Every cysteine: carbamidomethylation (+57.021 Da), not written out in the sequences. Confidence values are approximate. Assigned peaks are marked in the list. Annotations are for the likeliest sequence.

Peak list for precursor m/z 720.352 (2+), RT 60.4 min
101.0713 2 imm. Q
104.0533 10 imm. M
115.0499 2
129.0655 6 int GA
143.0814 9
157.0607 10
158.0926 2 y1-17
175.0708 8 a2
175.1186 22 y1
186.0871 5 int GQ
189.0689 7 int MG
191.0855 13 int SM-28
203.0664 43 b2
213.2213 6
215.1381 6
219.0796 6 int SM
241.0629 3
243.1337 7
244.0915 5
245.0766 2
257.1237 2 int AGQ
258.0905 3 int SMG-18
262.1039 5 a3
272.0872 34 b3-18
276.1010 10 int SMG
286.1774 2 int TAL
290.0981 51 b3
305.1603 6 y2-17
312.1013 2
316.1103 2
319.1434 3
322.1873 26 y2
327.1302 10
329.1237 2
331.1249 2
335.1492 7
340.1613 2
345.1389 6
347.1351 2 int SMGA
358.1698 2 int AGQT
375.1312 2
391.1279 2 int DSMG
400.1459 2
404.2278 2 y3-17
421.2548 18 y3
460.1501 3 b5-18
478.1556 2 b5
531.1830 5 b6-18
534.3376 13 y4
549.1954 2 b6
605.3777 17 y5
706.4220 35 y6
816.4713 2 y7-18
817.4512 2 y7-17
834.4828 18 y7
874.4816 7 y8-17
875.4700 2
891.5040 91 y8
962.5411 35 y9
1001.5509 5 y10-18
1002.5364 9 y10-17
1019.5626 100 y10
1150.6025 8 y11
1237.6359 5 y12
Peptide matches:
#1 SDSMGAGQTALVFR 99%
Modifications: none
Calculated monoisotopic mass: 1438.6875 Da
Share of listed intensity explained: 88%
Bonds covered: 12 of 13
Protein match: Reelin (DPMN_131701, A0A9D4FR46)
Organism: Dreissena polymorpha
Observed mass: 1438.689 Da
Order taken from the database: S1-D2

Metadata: Source species: Dreissena polymorpha. Proteolysis was carried out with trypsin. Mass spectrometer used: Q Exactive HF.